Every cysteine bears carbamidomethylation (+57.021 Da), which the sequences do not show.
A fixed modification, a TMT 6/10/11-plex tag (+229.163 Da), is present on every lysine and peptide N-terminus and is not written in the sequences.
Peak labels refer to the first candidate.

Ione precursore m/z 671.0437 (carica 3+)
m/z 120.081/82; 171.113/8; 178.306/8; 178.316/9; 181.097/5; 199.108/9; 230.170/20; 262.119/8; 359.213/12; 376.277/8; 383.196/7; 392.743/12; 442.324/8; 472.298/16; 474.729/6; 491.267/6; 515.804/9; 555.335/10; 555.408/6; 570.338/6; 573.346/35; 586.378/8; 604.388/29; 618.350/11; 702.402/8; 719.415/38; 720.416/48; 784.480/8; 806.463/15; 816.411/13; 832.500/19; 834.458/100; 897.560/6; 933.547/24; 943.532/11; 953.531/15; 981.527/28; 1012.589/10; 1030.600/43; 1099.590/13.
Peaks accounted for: 604.388: y3 +KLD | 719.415: y4 +D | 832.500: y5 +I | 933.547: y6 +T | 1030.600: y7 +P | 515.804: y7++ | 359.213: b1 +E | 472.298: b2 +I | 573.346: b3 +T | 720.416: b4 +F | 834.458: b5 +N | 981.527: b6 +F | 586.378: y3-H2O | 1012.589: y7-H2O | 555.335: b3-H2O | 702.402: b4-H2O | 806.463: a5 | 953.531: a6 | 171.113: internal PT-CO | 181.097: internal PT-H2O | 199.108: internal PT | 262.119: internal FN | 784.480: internal PTIDK | 897.560: internal PTIDKL | 120.081: imm(F) | 230.170: intact tag
Rank 1: EITFNFPTIDKLD (high, 99%)
Mods: only the fixed ones; Error: +0.7 ppm; Cleavages seen: 10 of 12; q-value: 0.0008; Protein's organism: Arabidopsis thaliana; Observed mass: 2010.109 Da

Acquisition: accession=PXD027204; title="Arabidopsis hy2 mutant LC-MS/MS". The sample originates from Arabidopsis thaliana. Sample conditions: strain: Col-4; material: seedlings; genotype: wild type; medium: half-strength Murashige and Skoog, 1% sucrose, agar; fraction: 5. The protease used was trypsin. The peptide ions were fragmented by HCD; the mass spectrometer was Orbitrap Fusion Lumos.